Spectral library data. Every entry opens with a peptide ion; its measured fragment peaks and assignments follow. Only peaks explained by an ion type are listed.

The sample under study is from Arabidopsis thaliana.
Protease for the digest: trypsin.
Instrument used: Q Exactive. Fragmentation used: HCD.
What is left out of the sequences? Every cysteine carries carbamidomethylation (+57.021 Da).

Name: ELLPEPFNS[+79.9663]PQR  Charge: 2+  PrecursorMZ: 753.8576
175.119; 6 y1+
183.149; 3 int. LP-CO
199.108; 14 int. PE-CO
211.144; 3 int. LP
215.139; 29 a2+
225.123; 8 b2-H2O+
227.103; 36 int. PE
243.134; 61 b2+
338.207; 4 b3-H2O+
340.186; 5 int. LPE
356.218; 13 b3+
400.230; 16 y3+
414.211; 8 y7-H3PO4++
463.200; 31 y7++
527.259; 20 y9-H3PO4++
576.247; 100 y9++
582.313; 3 b5+
583.301; 4 y5-H3PO4+
583.803; 8 y10-H3PO4++
632.790; 22 y10++
681.270; 3 y5+
704.865; 3 precursor-H3PO4++
827.415; 22 y7-H3PO4+
925.392; 59 y7+
956.466; 3 y8-H3PO4+
1036.429; 4 y8-H2O+
1053.510; 35 y9-H3PO4+
1133.474; 3 y9-H2O+
1151.488; 71 y9+
1264.576; 4 y10+
Confidence: 99%

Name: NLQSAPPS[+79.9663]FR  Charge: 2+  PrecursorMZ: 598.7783
175.119; 11 y1+
188.104; 3 int. QS-CO
198.088; 7 int. QS-H2O
200.140; 95 a2+
216.099; 8 int. QS
228.135; 46 b2+
242.150; 9 int. LQ
269.125; 8 int. QSA-H2O
287.136; 6 int. QSA
293.161; 7 y5-H3PO4++
322.188; 13 y2+
338.183; 4 b3-H2O+
339.166; 10 b3-NH3+
342.150; 14 y5++
356.193; 37 b3+
377.669; 3 y6++
391.209; 9 y3-H3PO4+
425.216; 10 b4-H2O+
426.197; 4 b4-NH3+
436.226; 7 y8-H3PO4++
443.225; 11 b4+
476.208; 13 y8-H2O++
485.215; 10 y8++
488.262; 15 y4-H3PO4+
489.187; 14 y3+
496.252; 20 b5-H2O+
497.233; 8 b5-NH3+
514.264; 8 b5+
585.315; 78 y5-H3PO4+
586.240; 4 y4+
656.352; 25 y6-H3PO4+
683.292; 100 y5+
743.384; 74 y7-H3PO4+
754.329; 16 y6+
841.361; 46 y7+
871.442; 32 y8-H3PO4+
951.409; 5 y8-H2O+
952.395; 17 y8-NH3+
969.420; 8 y8+
Confidence: 99%

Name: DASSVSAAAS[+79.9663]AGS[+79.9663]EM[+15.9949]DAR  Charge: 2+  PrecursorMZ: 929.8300
159.077; 7 a2+
175.119; 14 y1+
187.071; 17 b2+
246.156; 25 y2+
256.093; 6 b3-H2O+
274.104; 11 b3+
343.125; 43 b4-H2O+
361.135; 12 b4+
361.184; 9 y3+
432.211; 7 a5+
442.193; 55 b5-H2O+
460.204; 10 b5+
508.218; 13 y4+
529.225; 14 b6-H2O+
547.237; 10 b6+
600.263; 14 b7-H2O+
607.731; 6 y12-H3PO4++
618.273; 12 b7+
637.261; 8 y5+
651.245; 7 y13-H3PO4++
671.300; 15 b8-H2O+
689.312; 20 b8+
700.781; 8 y14-H3PO4++
742.339; 9 b9-H2O+
744.298; 6 y15-H3PO4++
744.799; 9 y15-H3PO4++ 13C
760.350; 11 b9+
763.302; 29 y7-H3PO4+
787.812; 12 y16-H3PO4++
793.284; 5 y15++
804.260; 9 y6+
829.367; 5 b10-H3PO4+
834.343; 11 y8-H3PO4+
861.283; 13 y7+
880.844; 100 precursor-H3PO4++
900.402; 11 b11-H3PO4+
920.827; 7 precursor-H2O++
932.315; 15 y8+
1001.338; 39 y9-H3PO4+
1072.378; 57 y10-H3PO4+
1099.314; 24 y9+
1143.414; 48 y11-H3PO4+
1170.356; 22 y10+
1214.450; 24 y12-H3PO4+
1241.387; 26 y11+
1301.485; 55 y13-H3PO4+
1312.430; 12 y12+
1399.461; 35 y13+
Confidence: 99%

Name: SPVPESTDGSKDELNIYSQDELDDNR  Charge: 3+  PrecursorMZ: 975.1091
209.092; 6 int. PE-H2O
227.103; 8 int. PE
228.134; 3 int. LN
266.150; 4 b3-H2O+
272.136; 3 y2-NH3+
284.161; 48 b3+
289.162; 26 y2+
314.135; 4 int. PES
404.188; 11 y3+
510.256; 4 b5+
519.214; 10 y4+
530.211; 8 int. PESTD
627.767; 4 y10++
632.302; 10 y5+
665.296; 3 b13++
721.838; 4 b14++
761.343; 15 y6+
770.346; 4 b15-NH3++
778.857; 8 b15++
789.366; 4 y13-NH3++
813.362; 4 b8+
826.891; 3 b16-NH3++
827.392; 5 b16-NH3++ 13C
835.402; 11 b16++
876.367; 18 y7+
880.723; 28 y23+++
908.425; 5 b17-NH3++
913.749; 7 y24+++
916.933; 6 b17++
969.103; 5 precursor-H2O+++
969.433; 14 precursor-NH3+++
987.404; 4 y8-NH3+
1004.428; 12 y8+
1055.986; 8 y18++
1081.991; 4 b20++
1091.460; 58 y9+
1113.500; 3 y19++
1207.535; 8 y21++
1254.523; 64 y10+
1311.585; 5 b13-H2O+
1312.074; 11 y23-NH3++
1320.581; 100 y23++
1367.612; 11 y11+
1481.657; 11 y12+
1594.742; 5 y13+
1669.811; 4 b16+
1723.785; 4 y14+
Confidence: 99%

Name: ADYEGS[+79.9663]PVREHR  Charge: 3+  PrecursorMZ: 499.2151
159.076; 33 a2+
175.119; 16 y1+
187.071; 34 b2+
251.103; 11 int. DY-CO
265.119; 10 int. YE-CO
279.098; 3 int. DY
293.114; 5 int. YE
299.166; 2 y4++
312.178; 16 y2+
322.138; 2 a3+
332.125; 2 b3-H2O+
350.135; 6 b3+
388.712; 3 y6-NH3++
397.225; 34 y6++
431.735; 3 y7-H3PO4++
437.194; 26 y10+++
441.224; 3 y3+
460.247; 100 y8-H3PO4++
471.719; 2 y7-H2O++
480.723; 3 y7++
493.216; 2 precursor-H2O+++
509.235; 35 y8++
524.768; 45 y9-H3PO4++
564.751; 30 y9-H2O++
573.756; 29 y9++
606.299; 86 y10-H3PO4++
655.288; 67 y10++
663.813; 29 y11-H3PO4++
703.797; 5 y11-H2O++
712.801; 21 y11++
Confidence: 99%

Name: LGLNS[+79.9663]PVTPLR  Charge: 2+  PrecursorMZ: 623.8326
143.118; 10 a2+
171.113; 14 b2+
175.119; 14 y1+
341.716; 9 y6++
376.226; 13 y7-H3PO4++
385.257; 59 y3+
398.243; 19 b4+
433.248; 54 y8-H3PO4++
467.262; 14 b5-H3PO4+
482.237; 8 y8++
486.304; 38 y4+
489.789; 7 y9-H3PO4++
518.297; 19 y10-H3PO4++
538.778; 11 y9++
567.285; 9 y10++
574.843; 84 precursor-H3PO4++
585.373; 8 y5+
614.826; 10 precursor-H2O++
682.425; 100 y6+
751.445; 38 y7-H3PO4+
844.402; 7 b8-H2O+
849.429; 10 y7+
865.492; 28 y8-H3PO4+
963.469; 14 y8+
Confidence: 99%